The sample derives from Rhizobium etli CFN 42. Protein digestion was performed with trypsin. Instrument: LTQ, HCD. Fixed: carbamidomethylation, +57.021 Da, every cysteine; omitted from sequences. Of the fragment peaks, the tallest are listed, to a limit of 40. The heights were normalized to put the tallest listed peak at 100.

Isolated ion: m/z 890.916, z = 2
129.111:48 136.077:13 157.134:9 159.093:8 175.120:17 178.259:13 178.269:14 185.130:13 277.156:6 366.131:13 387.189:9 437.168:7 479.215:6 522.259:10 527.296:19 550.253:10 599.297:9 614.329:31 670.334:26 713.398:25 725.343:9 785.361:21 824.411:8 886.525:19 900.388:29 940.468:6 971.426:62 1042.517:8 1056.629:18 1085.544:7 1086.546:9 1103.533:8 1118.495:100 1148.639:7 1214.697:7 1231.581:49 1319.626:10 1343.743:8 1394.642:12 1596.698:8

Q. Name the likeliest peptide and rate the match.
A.
#1 LASDYLFADDAGGYFR - near certain, 99%

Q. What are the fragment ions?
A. 136.077 [imm(Y)] | 157.134 [a2] | 175.120 [y1] | 185.130 [b2] | 277.156 [int YL] | 366.131 [int SDY] | 387.189 [b4] | 437.168 [int ASDY] | 479.215 [int SDYL] | 522.259 [a5] | 550.253 [b5] | 599.297 [y5] | 670.334 [y6] | 785.361 [y7] | 900.388 [y8] | 971.426 [y9] | 1118.495 [y10] | 1231.581 [y11] | 1394.642 [y12] | 1596.698 [y14]

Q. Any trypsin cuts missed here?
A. It has none.